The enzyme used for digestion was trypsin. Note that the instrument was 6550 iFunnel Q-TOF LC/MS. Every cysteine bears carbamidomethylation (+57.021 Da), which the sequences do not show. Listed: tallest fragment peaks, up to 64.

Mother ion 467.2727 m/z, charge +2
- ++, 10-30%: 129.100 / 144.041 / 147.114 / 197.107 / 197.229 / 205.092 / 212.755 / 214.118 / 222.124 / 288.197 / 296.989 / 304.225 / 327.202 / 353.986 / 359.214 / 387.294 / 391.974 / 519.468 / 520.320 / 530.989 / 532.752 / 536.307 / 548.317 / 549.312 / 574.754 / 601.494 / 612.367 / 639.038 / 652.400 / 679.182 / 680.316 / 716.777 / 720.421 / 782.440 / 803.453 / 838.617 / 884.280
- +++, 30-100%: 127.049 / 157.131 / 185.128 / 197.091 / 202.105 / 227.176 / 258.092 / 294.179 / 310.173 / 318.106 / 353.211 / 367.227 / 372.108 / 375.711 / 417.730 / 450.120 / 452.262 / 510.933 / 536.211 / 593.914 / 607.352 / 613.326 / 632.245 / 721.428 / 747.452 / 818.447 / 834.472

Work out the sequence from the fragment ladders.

A precursor at m/z 467.2727 with charge 2+ means a neutral mass of 932.531 Da.

y fragments, read from the C-terminus, starting with one water and one proton (19.018):
y1 147.114: +128.096 = K
y2 294.179: +147.065 = F
y4 536.307: +242.128 = a mass that would fit E + L/I, or K + N
y5 607.352: +71.045 = A
y6 720.421: +113.069 = L/I
y7 834.472: +114.051 = N
Remaining mass between the last y ion and MH+: 99.07 = V

With a proton (1.007) as the starting point, the b ladder from the N-terminus reads:
b2 214.118: +213.111 = a mass that would fit G + R, or N + V
b3 327.202: +113.084 = L/I

These steps get as far as VNLA[242.128 Da]FK, leaving the gaps open. Each L may be isoleucine.

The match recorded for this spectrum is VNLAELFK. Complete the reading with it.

EL accounts for the 242.128 gap (calc. 242.127).
Peptide mass: 932.533 Da (calculated).

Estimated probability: 99%
Fragment annotation:
- 147.114: y1
- 197.091: b2-NH3
- 214.118: b2
- 294.179: y2
- 310.173: b3-NH3
- 327.202: b3
- 536.307: y4
- 607.352: y5
- 720.421: y6
- 834.472: y7